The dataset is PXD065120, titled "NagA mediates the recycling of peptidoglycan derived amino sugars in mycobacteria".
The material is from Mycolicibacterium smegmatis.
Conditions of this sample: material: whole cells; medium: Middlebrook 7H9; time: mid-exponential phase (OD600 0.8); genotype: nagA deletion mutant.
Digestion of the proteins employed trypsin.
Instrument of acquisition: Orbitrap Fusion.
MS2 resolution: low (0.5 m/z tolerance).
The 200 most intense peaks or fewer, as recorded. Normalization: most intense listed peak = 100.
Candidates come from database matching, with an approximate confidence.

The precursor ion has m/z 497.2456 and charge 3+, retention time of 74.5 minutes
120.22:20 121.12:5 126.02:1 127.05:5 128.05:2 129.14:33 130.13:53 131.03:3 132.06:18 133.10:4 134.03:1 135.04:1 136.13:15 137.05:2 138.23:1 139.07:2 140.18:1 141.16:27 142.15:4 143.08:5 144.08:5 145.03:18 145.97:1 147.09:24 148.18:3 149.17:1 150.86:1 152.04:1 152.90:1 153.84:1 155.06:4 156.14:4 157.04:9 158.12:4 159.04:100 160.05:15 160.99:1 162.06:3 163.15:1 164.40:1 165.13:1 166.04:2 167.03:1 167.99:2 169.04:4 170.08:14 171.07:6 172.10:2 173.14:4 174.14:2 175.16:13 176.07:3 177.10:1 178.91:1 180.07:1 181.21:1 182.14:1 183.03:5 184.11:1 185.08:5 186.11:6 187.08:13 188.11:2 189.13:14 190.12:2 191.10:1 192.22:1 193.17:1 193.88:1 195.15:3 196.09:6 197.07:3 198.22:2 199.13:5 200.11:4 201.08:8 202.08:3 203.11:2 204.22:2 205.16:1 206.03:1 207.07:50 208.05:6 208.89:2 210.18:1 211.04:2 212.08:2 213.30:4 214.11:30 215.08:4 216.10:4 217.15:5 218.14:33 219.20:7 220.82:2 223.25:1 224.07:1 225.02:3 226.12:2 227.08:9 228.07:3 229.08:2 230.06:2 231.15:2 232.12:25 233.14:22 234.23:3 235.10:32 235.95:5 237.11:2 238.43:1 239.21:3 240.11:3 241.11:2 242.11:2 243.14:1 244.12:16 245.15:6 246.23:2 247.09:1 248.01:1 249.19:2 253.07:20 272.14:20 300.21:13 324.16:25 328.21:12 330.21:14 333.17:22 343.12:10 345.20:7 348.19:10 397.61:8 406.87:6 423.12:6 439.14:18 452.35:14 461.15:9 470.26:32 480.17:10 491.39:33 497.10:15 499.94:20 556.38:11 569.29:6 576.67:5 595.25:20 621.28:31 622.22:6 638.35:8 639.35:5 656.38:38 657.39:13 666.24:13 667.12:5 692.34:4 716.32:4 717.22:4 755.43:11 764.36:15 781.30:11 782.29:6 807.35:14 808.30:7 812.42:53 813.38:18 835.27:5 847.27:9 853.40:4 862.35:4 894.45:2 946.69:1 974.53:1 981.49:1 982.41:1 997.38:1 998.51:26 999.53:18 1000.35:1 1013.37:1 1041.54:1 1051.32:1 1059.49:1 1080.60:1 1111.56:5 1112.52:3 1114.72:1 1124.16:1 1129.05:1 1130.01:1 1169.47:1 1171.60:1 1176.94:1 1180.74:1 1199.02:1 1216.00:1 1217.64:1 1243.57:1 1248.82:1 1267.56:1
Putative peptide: GSSFLWGVWHDAK (confidence 0.99)
Chemical formula: C71H96N18O18; Precursor error: -0.0 ppm; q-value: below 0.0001; Taxon: Mycolicibacterium smegmatis; Measured neutral mass: 1488.715 Da; Residues the ladder does not order: G1-S2
Assignments:
147.09,y1
218.14,y2
333.17,y3
470.26,y4
656.38,y5
755.43,y6
812.42,y7
406.87,y7^2
998.51,y8
499.94,y8^2
1111.56,y9
556.38,y9^2
145.03,b2
232.12,b3
129.14,y1-H2O
130.13,y1-NH3
638.35,y5-H2O
127.05,b2-H2O
214.11,b3-H2O
491.39,precursor-H2O^3
120.22,F immonium
159.04,W immonium
657.39,y5 iso1
813.38,y7 iso1
999.53,y8 iso1
1112.52,y9 iso1